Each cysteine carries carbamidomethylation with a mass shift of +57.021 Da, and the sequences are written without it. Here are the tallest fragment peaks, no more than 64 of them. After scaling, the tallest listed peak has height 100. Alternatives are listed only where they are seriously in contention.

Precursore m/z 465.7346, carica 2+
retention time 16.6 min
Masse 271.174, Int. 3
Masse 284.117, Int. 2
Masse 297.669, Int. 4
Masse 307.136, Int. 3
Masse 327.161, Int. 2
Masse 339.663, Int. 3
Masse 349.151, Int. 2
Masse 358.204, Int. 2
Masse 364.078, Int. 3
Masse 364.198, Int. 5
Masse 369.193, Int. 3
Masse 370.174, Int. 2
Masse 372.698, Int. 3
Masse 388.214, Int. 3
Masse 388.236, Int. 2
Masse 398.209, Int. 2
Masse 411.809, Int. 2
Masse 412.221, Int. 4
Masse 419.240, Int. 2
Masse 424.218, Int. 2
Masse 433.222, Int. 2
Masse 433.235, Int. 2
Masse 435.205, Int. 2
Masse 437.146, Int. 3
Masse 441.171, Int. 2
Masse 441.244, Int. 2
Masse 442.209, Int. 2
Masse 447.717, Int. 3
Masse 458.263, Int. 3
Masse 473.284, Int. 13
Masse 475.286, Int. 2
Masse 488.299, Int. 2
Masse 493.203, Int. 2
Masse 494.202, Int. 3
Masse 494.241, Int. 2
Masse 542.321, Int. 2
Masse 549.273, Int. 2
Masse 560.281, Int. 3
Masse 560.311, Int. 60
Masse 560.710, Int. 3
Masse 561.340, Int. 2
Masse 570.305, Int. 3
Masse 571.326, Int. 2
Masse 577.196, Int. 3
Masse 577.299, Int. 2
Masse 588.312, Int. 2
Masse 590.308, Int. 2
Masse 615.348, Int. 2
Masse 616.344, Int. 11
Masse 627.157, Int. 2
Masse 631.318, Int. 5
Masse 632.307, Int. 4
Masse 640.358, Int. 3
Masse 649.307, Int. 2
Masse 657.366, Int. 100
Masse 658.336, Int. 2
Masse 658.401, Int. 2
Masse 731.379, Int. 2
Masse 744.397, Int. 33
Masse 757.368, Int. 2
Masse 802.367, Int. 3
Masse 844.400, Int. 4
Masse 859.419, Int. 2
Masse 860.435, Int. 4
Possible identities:
1) ADSPSANLR [0.99]
Theoretical neutral mass: 929.4567 Da
Mass error: -2.2 ppm
Matched intensity: 58%
Bonds covered: 5 of 8
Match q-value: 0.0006
Species: Caulobacter vibrioides
Observed mass: 929.455 Da
Order not shown by the fragments: A6-R9
Assigned peaks: 271.174 -> y2-NH3, 372.698 -> y7(2+), 473.284 -> y4, 560.311 -> y5, 657.366 -> y6, 744.397 -> y7, 859.419 -> y8

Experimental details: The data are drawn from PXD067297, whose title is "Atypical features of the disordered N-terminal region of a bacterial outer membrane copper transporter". The sample material stems from Caulobacter vibrioides NA1000. Sample conditions: strain: NA1000; medium: PYE. Proteins were proteolysed with trypsin. Data acquired on timsTOF Pro.